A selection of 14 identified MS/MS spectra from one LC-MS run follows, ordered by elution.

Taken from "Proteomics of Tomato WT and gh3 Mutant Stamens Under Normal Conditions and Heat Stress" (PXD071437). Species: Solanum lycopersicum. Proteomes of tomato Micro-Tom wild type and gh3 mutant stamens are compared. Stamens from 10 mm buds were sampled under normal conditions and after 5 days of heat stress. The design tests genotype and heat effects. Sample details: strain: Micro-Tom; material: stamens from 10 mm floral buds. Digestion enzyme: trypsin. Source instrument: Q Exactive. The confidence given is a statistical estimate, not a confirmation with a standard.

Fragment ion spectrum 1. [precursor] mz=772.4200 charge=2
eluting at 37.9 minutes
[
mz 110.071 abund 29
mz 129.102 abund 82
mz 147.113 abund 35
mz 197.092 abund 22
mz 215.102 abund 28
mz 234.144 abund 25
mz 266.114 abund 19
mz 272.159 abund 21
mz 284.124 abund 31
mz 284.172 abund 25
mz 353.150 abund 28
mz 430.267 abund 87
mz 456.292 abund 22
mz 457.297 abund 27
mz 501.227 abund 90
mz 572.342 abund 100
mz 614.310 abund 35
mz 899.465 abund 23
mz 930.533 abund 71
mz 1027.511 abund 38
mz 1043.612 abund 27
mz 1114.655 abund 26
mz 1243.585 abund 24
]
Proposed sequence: GKDEAIADKENIIK - 90%
Modifications: none | Bonds covered: 4 of 13 | From protein: Uncharacterized protein (LOC101247450, A0A3Q7HSI3) | Residues whose order the peaks leave open: G1-E4, A7-I13
What each peak is: 129.102 y1-H2O; 147.113 y1; 284.124 b3-NH3; 501.227 b5; 614.310 b6; 930.533 y8; 1043.612 y9; 1114.655 y10

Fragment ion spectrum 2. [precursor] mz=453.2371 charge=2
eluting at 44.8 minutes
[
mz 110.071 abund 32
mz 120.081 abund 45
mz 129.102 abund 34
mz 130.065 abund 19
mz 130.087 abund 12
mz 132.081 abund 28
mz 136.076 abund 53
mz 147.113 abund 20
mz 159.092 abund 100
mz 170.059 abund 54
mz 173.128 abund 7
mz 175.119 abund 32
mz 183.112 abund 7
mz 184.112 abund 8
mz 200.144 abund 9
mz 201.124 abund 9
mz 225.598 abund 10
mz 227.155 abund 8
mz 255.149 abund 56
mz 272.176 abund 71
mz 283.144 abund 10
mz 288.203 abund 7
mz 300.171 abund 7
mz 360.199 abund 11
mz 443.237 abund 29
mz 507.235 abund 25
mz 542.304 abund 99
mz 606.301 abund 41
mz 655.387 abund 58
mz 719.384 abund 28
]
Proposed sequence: WLVM[+15.9949]QGR - 99%
Modifications: oxidation on M4 | Bonds covered: 5 of 6 | From protein: Polyol transporter 5-like (PMT4, K4B3F9) | Residues whose order the peaks leave open: Q5-G6
What each peak is: 159.092 immonium W; 175.119 y1; 272.176 a2; 300.171 b2; 360.199 y3; 443.237 y4-CH4SO; 507.235 y4; 542.304 y5-CH4SO; 606.301 y5; 655.387 y6-CH4SO; 719.384 y6

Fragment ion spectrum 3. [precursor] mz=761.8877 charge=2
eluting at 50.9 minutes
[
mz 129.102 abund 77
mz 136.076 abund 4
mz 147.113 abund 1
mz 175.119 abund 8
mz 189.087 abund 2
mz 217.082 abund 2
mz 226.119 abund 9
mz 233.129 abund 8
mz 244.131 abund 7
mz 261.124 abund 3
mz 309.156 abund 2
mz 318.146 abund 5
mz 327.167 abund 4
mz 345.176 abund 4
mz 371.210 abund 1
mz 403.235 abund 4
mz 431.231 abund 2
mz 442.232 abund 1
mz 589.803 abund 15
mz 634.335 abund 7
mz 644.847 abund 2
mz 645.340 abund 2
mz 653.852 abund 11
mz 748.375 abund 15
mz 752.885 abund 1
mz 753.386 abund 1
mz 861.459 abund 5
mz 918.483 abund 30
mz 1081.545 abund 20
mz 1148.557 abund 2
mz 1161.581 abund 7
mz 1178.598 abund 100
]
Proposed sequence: TDKPYGINGSMALR - 99%
Modifications: none | Bonds covered: 8 of 13 | From protein: Photosystem II 10 kDa polypeptide, chloroplastic (PSBR, Q40163) | Residues whose order the peaks leave open: T1-D2, G9-L13
What each peak is: 136.076 immonium Y; 175.119 y1; 189.087 a2; 217.082 b2; 233.129 int PY-CO; 244.131 int DK; 261.124 int PY; 318.146 int PYG; 327.167 b3-H2O; 345.176 b3; 431.231 y8++; 442.232 b4; 589.803 y11++; 634.335 y6; 644.847 y12-H2O++; 645.340 y12-NH3++; 653.852 y12++; 748.375 y7; 752.885 precursor-H2O++; 753.386 precursor-H2O++ iso1; 861.459 y8; 918.483 y9; 1081.545 y10; 1161.581 y11-NH3; 1178.598 y11

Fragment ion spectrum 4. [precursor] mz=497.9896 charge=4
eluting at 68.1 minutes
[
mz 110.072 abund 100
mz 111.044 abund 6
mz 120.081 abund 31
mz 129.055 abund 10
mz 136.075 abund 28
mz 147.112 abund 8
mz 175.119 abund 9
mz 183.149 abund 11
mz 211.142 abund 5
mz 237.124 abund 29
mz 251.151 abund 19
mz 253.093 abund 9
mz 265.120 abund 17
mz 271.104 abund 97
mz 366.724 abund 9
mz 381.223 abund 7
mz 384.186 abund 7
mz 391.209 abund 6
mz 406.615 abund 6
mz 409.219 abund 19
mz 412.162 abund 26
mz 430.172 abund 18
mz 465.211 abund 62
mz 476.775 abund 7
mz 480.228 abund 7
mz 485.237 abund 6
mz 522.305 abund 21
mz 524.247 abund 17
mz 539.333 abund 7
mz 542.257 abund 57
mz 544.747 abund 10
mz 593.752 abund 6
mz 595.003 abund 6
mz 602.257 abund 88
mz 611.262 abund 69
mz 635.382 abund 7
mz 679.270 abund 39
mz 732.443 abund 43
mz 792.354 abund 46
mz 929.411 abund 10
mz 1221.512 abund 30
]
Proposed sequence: EYHLYRDEDILGTLHD - 90%
Modifications: none | Bonds covered: 6 of 15 | From protein: Protein groES (LOC101260655, A0A3Q7H4H4) | Residues whose order the peaks leave open: E1-H3, L4-D9, H15-D16
What each peak is: 110.072 immonium H; 136.075 immonium Y; 251.151 int HL; 253.093 y2-H2O; 265.120 a2; 271.104 y2; 384.186 y3; 409.219 int GTLH; 412.162 b3-H2O; 430.172 b3; 480.228 b7-H2O++; 485.237 y4; 524.247 y5-H2O; 542.257 y5; 544.747 b8-H2O++; 602.257 b9-H2O++; 611.262 b9++; 1221.512 b9

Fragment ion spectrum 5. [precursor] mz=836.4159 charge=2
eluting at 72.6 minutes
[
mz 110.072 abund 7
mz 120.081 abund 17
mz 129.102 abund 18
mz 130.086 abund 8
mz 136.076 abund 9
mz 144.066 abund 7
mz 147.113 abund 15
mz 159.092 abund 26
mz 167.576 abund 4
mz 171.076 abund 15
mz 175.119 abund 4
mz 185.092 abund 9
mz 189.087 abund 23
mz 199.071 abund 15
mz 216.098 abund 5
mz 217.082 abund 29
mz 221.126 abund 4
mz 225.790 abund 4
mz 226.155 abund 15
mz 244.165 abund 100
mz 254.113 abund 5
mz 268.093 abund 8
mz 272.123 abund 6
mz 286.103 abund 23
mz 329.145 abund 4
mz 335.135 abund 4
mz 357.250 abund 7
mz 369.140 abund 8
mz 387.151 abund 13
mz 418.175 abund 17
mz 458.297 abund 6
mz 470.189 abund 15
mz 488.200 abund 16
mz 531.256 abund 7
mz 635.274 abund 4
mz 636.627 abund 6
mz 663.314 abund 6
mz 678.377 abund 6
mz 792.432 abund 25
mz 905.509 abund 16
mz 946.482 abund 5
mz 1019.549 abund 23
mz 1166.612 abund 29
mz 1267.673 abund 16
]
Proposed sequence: DTSTTFNINGYTIPK - 99%
Modifications: none | Bonds covered: 11 of 14 | From protein: GLYCOALKALOID METABOLISM 4 (GAME4, A0A3Q7J325) | Residues whose order the peaks leave open: D1-T2, S3-T4, G10-Y11
What each peak is: 120.081 immonium F; 129.102 y1-H2O; 130.086 y1-NH3; 136.076 immonium Y; 147.113 y1; 189.087 a2; 199.071 b2-H2O; 217.082 b2; 226.155 y2-H2O; 244.165 y2; 286.103 b3-H2O; 335.135 int NGY; 357.250 y3; 387.151 b4-H2O; 458.297 y4; 488.200 b5-H2O; 678.377 y6; 792.432 y7; 905.509 y8; 1019.549 y9; 1166.612 y10; 1267.673 y11

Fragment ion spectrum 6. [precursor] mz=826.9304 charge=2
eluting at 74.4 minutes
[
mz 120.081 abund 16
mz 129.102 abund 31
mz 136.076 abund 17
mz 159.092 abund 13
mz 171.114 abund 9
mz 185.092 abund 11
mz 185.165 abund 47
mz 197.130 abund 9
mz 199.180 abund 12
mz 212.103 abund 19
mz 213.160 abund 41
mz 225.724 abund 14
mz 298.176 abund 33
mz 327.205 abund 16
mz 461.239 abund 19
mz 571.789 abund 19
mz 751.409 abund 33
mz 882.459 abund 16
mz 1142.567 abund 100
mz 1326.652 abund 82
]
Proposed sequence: IVNPSPYMTYLQAR - 85%; alternatively IVNPSPYMTYIQAR - 5%
Mass alone cannot separate the I and L versions.
Modifications: none | Bonds covered: 5 of 13 | Residues whose order the peaks leave open: I1-V2, P4-S5, P6-Y7, T9-R14
What each peak is for the leading candidate: 136.076 immonium Y; 185.092 int PS; 185.165 a2; 212.103 int NP; 213.160 b2; 327.205 b3; 571.789 y9++; 751.409 y6; 882.459 y7; 1142.567 y9; 1326.652 y11

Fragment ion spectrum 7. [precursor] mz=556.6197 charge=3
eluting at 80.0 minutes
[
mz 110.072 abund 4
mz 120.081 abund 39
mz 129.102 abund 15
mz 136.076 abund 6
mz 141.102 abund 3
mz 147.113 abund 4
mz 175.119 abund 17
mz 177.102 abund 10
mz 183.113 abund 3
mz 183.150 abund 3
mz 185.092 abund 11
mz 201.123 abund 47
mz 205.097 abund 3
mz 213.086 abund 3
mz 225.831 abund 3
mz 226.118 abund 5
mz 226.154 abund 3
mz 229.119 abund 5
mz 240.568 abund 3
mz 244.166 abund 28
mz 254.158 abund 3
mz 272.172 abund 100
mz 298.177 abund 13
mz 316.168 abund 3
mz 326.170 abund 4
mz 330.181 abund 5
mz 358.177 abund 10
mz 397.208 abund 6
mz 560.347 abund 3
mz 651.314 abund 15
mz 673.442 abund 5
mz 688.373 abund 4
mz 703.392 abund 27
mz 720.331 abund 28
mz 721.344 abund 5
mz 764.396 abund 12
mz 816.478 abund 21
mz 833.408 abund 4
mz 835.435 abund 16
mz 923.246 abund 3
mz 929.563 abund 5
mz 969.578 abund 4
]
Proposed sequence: KYFPDLAIGFEDPR - 90%
Modifications: none | Bonds covered: 6 of 13 | From protein: spermidine synthase (SPM1, Q7XBB3) | Residues whose order the peaks leave open: K1-D5, G9-D12
What each peak is: 120.081 immonium F; 136.076 immonium Y; 175.119 y1; 177.102 int GF-CO; 185.092 int PD-CO; 201.123 int DL-CO; 205.097 int GF; 213.086 int PD; 229.119 int DL; 272.172 y2; 326.170 int PDL; 397.208 int PDLA; 651.314 b5; 720.331 y6; 764.396 b6; 833.408 y7; 835.435 b7

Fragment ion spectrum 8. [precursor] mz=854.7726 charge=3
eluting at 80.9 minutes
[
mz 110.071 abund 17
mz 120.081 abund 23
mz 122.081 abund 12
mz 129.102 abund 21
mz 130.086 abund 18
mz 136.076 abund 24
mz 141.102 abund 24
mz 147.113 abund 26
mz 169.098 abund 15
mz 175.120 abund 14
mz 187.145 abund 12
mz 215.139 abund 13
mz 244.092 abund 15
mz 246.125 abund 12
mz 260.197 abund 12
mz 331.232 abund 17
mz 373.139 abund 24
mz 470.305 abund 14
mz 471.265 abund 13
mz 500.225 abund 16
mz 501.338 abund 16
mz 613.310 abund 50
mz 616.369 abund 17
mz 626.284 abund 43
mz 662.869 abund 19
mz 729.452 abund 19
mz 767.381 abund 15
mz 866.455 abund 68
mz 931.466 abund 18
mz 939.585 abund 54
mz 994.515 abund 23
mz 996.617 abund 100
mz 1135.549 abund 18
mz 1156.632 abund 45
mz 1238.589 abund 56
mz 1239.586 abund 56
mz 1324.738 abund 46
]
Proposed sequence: ITFHNPGVQEDPAC[+57.0215]GPLLDAVAIK - 99%
Modifications: carbamidomethylation on C14 | Bonds covered: 15 of 23 | From protein: DUF642 domain-containing protein (LOC101251618, A0A3Q7F2V6) | Residues whose order the peaks leave open: I1-T2, F3-N5, P6-G7, E10-D11, P12-A13, P16-L17, A20-V21
What each peak is: 110.071 immonium H; 120.081 immonium F; 129.102 y1-H2O; 130.086 y1-NH3; 141.102 int PA-CO; 147.113 y1; 169.098 int PA; 187.145 a2; 215.139 b2; 260.197 y2; 331.232 y3; 470.305 y9++; 500.225 int TFHN; 501.338 y5; 613.310 b5; 616.369 y6; 626.284 int PGVQED; 662.869 y13++; 729.452 y7; 767.381 b7; 866.455 b8; 939.585 y9; 994.515 b9; 996.617 y10; 1156.632 y11; 1238.589 b11; 1239.586 b11 iso1; 1324.738 y13

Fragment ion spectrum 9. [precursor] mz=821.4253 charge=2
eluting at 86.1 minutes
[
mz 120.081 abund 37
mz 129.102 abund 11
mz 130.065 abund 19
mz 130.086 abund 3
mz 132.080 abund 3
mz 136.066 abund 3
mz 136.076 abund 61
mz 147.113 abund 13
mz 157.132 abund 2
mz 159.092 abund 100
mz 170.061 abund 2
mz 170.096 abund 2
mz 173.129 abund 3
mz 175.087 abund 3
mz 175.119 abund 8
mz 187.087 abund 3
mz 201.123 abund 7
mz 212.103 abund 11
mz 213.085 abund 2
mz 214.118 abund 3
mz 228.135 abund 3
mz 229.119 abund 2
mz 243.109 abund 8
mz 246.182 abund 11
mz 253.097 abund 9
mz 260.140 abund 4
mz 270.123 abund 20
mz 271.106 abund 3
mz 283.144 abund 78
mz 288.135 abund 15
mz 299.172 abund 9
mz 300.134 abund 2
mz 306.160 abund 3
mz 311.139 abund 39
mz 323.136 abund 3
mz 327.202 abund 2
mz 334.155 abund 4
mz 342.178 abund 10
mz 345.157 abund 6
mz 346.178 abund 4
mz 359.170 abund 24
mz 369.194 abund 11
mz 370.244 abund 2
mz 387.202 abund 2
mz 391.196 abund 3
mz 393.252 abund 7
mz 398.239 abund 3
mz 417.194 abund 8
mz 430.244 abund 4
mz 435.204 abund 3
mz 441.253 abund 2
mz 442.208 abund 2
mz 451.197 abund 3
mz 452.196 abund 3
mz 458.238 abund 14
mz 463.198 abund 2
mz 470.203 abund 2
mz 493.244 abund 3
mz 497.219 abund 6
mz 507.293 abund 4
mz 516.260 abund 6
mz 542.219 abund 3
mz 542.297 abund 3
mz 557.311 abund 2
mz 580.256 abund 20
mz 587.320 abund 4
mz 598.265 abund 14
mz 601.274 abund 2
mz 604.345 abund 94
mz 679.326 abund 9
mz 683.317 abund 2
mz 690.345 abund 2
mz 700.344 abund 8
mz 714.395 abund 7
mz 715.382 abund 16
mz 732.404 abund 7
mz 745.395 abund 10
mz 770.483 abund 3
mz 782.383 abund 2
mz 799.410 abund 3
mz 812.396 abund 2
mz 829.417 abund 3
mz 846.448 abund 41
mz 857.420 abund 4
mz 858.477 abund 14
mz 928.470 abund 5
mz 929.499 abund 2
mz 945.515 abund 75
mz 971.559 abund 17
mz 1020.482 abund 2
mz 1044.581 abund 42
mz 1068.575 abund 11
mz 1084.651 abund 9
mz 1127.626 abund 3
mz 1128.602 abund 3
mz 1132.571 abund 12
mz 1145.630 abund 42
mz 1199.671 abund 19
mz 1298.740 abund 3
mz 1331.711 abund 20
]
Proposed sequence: YFWTVVNQPNFVK - 99%
Modifications: none | Bonds covered: 11 of 12 | From protein: Uncharacterized protein (LOC101248107, A0A3Q7GQM4) | Residues whose order the peaks leave open: Y1-F2
What each peak is: 120.081 immonium F; 129.102 y1-H2O; 130.086 y1-NH3; 136.076 immonium Y; 147.113 y1; 159.092 immonium W; 173.129 int TV-CO; 201.123 int TV; 212.103 int PN; 214.118 int VN; 243.109 int NQ; 246.182 y2; 260.140 int WT-CO; 270.123 int WT-H2O; 283.144 a2; 288.135 int WT; 306.160 int FW-CO; 311.139 b2; 334.155 int FW; 342.178 int VNQ; 359.170 int PNF; 369.194 int WTV-H2O; 387.202 int WTV; 393.252 y3; 417.194 int FWT-H2O; 435.204 int FWT; 458.238 int PNFV; 497.219 b3; 507.293 y4; 580.256 b4-H2O; 587.320 y5-NH3; 598.265 b4; 604.345 y5; 679.326 b5-H2O; 715.382 y6-NH3; 732.404 y6; 829.417 y7-NH3; 846.448 y7; 945.515 y8; 1044.581 y9; 1127.626 y10-H2O; 1128.602 y10-NH3; 1145.630 y10; 1331.711 y11

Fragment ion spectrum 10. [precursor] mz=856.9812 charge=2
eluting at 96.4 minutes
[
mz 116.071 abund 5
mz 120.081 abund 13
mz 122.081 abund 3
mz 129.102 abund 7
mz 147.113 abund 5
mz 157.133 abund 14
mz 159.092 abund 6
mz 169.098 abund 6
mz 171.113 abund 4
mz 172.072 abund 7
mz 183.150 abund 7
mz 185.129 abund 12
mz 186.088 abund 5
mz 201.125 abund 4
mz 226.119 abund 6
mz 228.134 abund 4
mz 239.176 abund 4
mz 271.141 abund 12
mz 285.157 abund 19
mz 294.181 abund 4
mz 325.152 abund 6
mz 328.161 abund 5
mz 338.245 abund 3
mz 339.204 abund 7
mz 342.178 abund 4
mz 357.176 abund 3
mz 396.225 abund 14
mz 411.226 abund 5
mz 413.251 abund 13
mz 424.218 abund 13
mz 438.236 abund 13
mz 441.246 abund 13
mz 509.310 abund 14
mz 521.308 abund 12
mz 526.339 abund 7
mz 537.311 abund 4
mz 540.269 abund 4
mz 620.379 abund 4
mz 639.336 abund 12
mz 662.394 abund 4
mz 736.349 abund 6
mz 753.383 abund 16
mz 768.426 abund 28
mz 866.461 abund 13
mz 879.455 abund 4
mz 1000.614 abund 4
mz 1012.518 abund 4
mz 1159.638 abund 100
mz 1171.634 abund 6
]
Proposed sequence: IGVNGIPAIEEVNIFK - 90%
Modifications: none | Bonds covered: 7 of 15 | Residues whose order the peaks leave open: I1-G2, V3-G5, P7-E11, N13-I14
What each peak is: 120.081 immonium F; 129.102 y1-H2O; 147.113 y1; 171.113 b2; 271.141 int GVN; 285.157 int NGI; 294.181 y2; 328.161 int GVNG; 339.204 int GIPA; 411.226 int PAIE; 413.251 a5; 424.218 b5-NH3; 441.246 b5; 521.308 y4; 540.269 int PAIEE; 620.379 y5; 639.336 int PAIEEV; 1159.638 y10

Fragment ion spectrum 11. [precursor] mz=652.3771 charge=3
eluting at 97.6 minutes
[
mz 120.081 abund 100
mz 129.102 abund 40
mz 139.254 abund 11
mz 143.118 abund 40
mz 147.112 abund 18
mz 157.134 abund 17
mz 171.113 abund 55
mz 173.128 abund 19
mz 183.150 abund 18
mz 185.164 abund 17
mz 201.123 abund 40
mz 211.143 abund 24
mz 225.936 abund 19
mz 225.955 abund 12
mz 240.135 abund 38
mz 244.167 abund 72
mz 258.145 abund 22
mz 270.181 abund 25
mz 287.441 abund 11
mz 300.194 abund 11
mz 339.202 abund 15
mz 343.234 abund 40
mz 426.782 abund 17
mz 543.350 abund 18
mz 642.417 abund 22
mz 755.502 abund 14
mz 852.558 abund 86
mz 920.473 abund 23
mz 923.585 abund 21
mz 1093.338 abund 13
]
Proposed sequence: GVTVVVDNTFAPLVLSPVK - 90%
Modifications: none | Bonds covered: 8 of 18 | From protein: Methionine gamma-lyase (A0A3Q7HX49) | Residues whose order the peaks leave open: G1-T3, V4-F10, L15-S16, P17-V18
What each peak is: 120.081 immonium F; 129.102 a2; 147.112 y1; 173.128 int VT-CO; 183.150 int PL-CO; 201.123 int VT; 211.143 int PL; 240.135 b3-H2O; 258.145 b3; 300.194 int VTV; 339.202 b4-H2O; 343.234 y3; 426.782 y8++; 543.350 y5; 642.417 y6; 755.502 y7; 852.558 y8; 923.585 y9

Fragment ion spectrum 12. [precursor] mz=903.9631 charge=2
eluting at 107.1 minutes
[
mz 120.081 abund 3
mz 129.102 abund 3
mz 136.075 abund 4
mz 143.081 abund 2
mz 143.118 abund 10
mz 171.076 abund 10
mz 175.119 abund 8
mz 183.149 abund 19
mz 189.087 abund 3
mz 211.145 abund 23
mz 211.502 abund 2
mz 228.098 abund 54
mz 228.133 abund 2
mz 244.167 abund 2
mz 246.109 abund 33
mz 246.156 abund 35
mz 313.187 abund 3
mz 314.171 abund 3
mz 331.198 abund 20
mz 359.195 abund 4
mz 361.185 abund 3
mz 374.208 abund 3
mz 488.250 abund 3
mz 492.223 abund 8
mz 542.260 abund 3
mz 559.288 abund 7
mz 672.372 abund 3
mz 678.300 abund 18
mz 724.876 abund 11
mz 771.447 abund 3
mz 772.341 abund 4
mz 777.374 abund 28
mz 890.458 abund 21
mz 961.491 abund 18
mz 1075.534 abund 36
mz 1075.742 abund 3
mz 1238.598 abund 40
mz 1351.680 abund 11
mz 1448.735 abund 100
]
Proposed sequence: STGLPLYNAIVWMDAR - 99%
Modifications: none | Bonds covered: 14 of 15 | From protein: glycerol kinase (LOC101259139, A0A3Q7FRX8) | Residues whose order the peaks leave open: S1-T2
What each peak is: 136.075 immonium Y; 171.076 b2-H2O; 175.119 y1; 183.149 int LP-CO; 189.087 b2; 211.145 int LP; 228.098 b3-H2O; 246.109 b3; 246.156 y2; 331.198 a4; 359.195 b4; 361.185 y3; 374.208 int PLY; 488.250 int PLYN; 492.223 y4; 559.288 int PLYNA; 672.372 int PLYNAI; 678.300 y5; 724.876 y12++; 777.374 y6; 890.458 y7; 961.491 y8; 1075.534 y9; 1238.598 y10; 1351.680 y11; 1448.735 y12

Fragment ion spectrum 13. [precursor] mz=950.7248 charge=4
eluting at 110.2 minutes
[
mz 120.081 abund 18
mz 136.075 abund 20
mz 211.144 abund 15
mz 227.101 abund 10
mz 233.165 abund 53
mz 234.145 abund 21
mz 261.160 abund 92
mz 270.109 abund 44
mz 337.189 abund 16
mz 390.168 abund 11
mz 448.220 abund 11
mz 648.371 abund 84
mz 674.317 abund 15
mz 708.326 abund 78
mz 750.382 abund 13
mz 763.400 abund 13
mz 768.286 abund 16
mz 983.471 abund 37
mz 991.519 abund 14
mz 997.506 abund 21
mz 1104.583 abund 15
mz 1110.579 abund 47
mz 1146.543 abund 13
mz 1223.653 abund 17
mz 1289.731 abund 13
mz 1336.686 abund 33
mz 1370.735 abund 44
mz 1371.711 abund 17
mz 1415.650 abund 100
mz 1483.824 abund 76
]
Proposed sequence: IFLPEGLLDRSEIPEYLNGEVPGDYGYDPFGLSK - 90%
Modifications: none | Bonds covered: 9 of 33 | From protein: Protein kinase domain-containing protein (A0A3Q7GV49) | Residues whose order the peaks leave open: I1-F2, L3-E12, P14-V21, P22-D24, G26-Y27, P29-L32, S33-K34
What each peak is: 120.081 immonium F; 136.075 immonium Y; 211.144 int LP; 227.101 int PE; 233.165 a2; 234.145 y2; 261.160 b2; 270.109 int PGD; 390.168 int PEY; 448.220 int YLNG; 648.371 y6; 674.317 int PEYLNG; 708.326 y13++; 763.400 y7; 983.471 y9; 1146.543 y10; 1370.735 b12; 1415.650 y13; 1483.824 b13

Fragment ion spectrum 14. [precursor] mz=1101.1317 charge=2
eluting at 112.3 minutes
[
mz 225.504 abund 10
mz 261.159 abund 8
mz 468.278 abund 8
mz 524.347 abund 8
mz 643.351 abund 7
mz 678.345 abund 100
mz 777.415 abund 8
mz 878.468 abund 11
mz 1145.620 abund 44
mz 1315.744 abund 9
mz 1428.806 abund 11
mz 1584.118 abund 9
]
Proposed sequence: FIITANLLGLPAVTVPVGYDK - 90%
Modifications: none | Bonds covered: 6 of 20 | Residues whose order the peaks leave open: F1-I2, I3-L7, L8-L10, P11-V13, P16-K21
What each peak is: 261.159 b2; 468.278 int PAVTV; 643.351 b6-NH3; 678.345 y6; 777.415 y7; 878.468 y8; 1145.620 y11; 1428.806 y14